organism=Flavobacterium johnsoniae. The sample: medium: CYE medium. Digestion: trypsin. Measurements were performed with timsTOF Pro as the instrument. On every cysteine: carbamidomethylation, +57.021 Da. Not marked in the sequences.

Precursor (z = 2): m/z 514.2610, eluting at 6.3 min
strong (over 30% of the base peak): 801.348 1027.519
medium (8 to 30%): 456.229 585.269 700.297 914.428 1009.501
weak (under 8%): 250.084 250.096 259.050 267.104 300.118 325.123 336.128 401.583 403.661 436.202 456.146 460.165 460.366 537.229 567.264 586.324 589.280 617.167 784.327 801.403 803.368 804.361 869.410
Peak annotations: 456.229 = y4 | 585.269 = y5 +E | 700.297 = y6 +D | 801.348 = y7 +T | 914.428 = y8 +I | 567.264 = y5-H2O
Leading candidate: IITDEHSGR (99%)
Modifications: none
Monoisotopic mass: 1026.5094 Da
Precursor error: -1.9 ppm
Intensity explained: 58%
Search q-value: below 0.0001
Neutral mass: 1026.507 Da
Residues whose order the peaks leave open: H6-R9